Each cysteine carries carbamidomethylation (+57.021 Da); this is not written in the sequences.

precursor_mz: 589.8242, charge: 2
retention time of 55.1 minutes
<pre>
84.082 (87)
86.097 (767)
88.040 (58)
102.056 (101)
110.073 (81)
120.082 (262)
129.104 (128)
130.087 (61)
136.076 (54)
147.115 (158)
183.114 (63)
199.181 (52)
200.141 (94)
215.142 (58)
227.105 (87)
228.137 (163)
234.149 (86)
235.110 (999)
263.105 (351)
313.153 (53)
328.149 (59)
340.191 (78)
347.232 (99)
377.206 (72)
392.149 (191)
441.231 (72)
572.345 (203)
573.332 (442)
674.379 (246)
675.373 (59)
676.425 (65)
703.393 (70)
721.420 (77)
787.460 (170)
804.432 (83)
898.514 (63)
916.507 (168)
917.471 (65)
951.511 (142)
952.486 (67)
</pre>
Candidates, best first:
1. INFTMPNTIK	firm, 99%
PTMs: none | Matched intensity: 36% | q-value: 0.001 | Protein match: Probable ATP-dependent RNA helicase DDX27 (DDX27, Q96GQ7) | Protein positions: 505-514 | Taxon: Homo sapiens | Order not shown by the fragments: I1-N2, P6-I9
Ions assigned: 84.082 immonium K-17, 86.097 immonium L/I, 120.082 immonium F, 129.104 y1-18, 130.087 y1-17, 147.115 y1, 200.141 a2, 228.137 b2, 313.153 PNT internal, 572.345 y5, 703.393 y6, 804.432 y7, 951.511 y8

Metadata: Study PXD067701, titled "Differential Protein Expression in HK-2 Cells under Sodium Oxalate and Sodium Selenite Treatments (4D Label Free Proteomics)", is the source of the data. The biological material was derived from Homo sapiens. Sample details: strain: HK-2; material: cells. Enzyme: trypsin. Mass spectrometer Q Exactive, fragmentation HCD.